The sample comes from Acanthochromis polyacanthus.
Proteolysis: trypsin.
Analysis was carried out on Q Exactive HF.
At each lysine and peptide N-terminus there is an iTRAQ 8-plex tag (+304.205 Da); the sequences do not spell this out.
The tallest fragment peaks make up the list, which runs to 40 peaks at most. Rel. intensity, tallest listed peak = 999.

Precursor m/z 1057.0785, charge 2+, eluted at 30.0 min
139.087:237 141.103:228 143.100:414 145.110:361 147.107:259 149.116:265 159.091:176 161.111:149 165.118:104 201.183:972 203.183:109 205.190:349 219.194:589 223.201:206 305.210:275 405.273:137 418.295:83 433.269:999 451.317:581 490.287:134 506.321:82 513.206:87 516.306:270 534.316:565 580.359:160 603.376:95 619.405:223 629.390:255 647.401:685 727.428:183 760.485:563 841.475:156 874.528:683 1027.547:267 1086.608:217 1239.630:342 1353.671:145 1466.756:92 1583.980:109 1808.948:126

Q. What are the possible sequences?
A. QTIINPDWNFEK - 0.99

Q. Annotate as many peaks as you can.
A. [(159.091, "imm(W)"), (305.210, "tag ion"), (405.273, "a1"), (433.269, "b1"), (451.317, "y1"), (506.321, "a2"), (513.206, "internal NPDW"), (516.306, "b2-H2O"), (534.316, "b2"), (580.359, "y2"), (619.405, "a3"), (629.390, "b3-H2O"), (647.401, "b3"), (727.428, "y3"), (760.485, "b4"), (841.475, "y4"), (874.528, "b5"), (1027.547, "y5"), (1086.608, "b7"), (1239.630, "y7"), (1353.671, "y8"), (1466.756, "y9")]

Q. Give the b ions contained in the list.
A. b1, b2, b3, b4, b5 and b7.